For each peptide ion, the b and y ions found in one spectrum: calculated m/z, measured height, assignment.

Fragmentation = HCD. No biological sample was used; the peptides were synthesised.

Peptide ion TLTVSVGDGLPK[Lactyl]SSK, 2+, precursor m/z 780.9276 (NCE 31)
#1 <mz>618.346</mz><i>1.00</i> y5
#2 <mz>960.500</mz><i>0.54</i> y9
#3 <mz>1059.568</mz><i>0.50</i> y10
#4 <mz>215.139</mz><i>0.44</i> b2
#5 <mz>1146.600</mz><i>0.39</i> y11
#6 <mz>316.187</mz><i>0.30</i> b3
#7 <mz>147.113</mz><i>0.26</i> y1
#8 <mz>788.451</mz><i>0.22</i> y7
#9 <mz>321.177</mz><i>0.17</i> y3
#10 <mz>903.478</mz><i>0.13</i> y8
#11 <mz>1245.668</mz><i>0.13</i> y12
#12 <mz>1346.716</mz><i>0.12</i> y13
#13 <mz>415.255</mz><i>0.10</i> b4
#14 <mz>731.430</mz><i>0.06</i> y6
#15 <mz>521.293</mz><i>0.05</i> y4
#16 <mz>502.287</mz><i>0.04</i> b5
#17 <mz>943.509</mz><i>0.03</i> b10
#18 <mz>664.359</mz><i>0.02</i> b13^2+
#19 <mz>601.356</mz><i>0.01</i> b6
#20 <mz>623.338</mz><i>0.01</i> y12^2+
#21 <mz>573.804</mz><i>0.01</i> y11^2+
#22 <mz>830.425</mz><i>0.01</i> b9
#23 <mz>1040.562</mz><i>0.01</i> b11

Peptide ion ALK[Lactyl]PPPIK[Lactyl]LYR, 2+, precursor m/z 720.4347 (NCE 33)
#1 <mz>1055.625</mz><i>1.00</i> y8
#2 <mz>528.316</mz><i>0.29</i> y8^2+
#3 <mz>479.790</mz><i>0.27</i> y7^2+
#4 <mz>958.572</mz><i>0.23</i> y7
#5 <mz>385.245</mz><i>0.17</i> b3
#6 <mz>861.519</mz><i>0.13</i> y6
#7 <mz>431.263</mz><i>0.06</i> y6^2+
#8 <mz>175.119</mz><i>0.05</i> y1
#9 <mz>185.128</mz><i>0.04</i> b2
#10 <mz>651.382</mz><i>0.02</i> y4
#11 <mz>1255.741</mz><i>0.02</i> y9
#12 <mz>628.374</mz><i>0.01</i> y9^2+
#13 <mz>338.182</mz><i>0.01</i> y2
#14 <mz>764.466</mz><i>0.01</i> y5
#15 <mz>451.266</mz><i>0.01</i> y3
#16 <mz>482.297</mz><i>0.01</i> b4

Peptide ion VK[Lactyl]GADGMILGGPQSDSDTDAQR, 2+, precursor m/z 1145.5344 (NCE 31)
#1 <mz>1333.562</mz><i>1.00</i> y13
#2 <mz>1446.646</mz><i>0.68</i> y14
#3 <mz>1276.540</mz><i>0.52</i> y12
#4 <mz>175.119</mz><i>0.51</i> y1
#5 <mz>1219.519</mz><i>0.38</i> y11
#6 <mz>844.423</mz><i>0.33</i> b8
#7 <mz>994.407</mz><i>0.32</i> y9
#8 <mz>543.277</mz><i>0.31</i> b5
#9 <mz>731.339</mz><i>0.29</i> b7
#10 <mz>1559.730</mz><i>0.29</i> y15
#11 <mz>705.316</mz><i>0.29</i> y6
#12 <mz>428.250</mz><i>0.22</i> b4
#13 <mz>300.192</mz><i>0.16</i> b2
#14 <mz>792.348</mz><i>0.16</i> y7
#15 <mz>303.178</mz><i>0.15</i> y2
#16 <mz>374.215</mz><i>0.15</i> y3
#17 <mz>590.289</mz><i>0.14</i> y5
#18 <mz>610.263</mz><i>0.12</i> y11^2+
#19 <mz>1071.550</mz><i>0.12</i> b11
#20 <mz>1747.792</mz><i>0.12</i> y17
#21 <mz>907.375</mz><i>0.11</i> y8
#22 <mz>600.299</mz><i>0.09</i> b6
#23 <mz>1862.818</mz><i>0.07</i> y18
#24 <mz>845.889</mz><i>0.07</i> y16^2+
#25 <mz>957.507</mz><i>0.06</i> b9
#26 <mz>874.399</mz><i>0.04</i> y17^2+
#27 <mz>995.942</mz><i>0.04</i> y20^2+
#28 <mz>1990.877</mz><i>0.03</i> y20
#29 <mz>489.242</mz><i>0.03</i> y4
#30 <mz>1058.479</mz><i>0.02</i> b21^2+
#31 <mz>1096.000</mz><i>0.02</i> y21^2+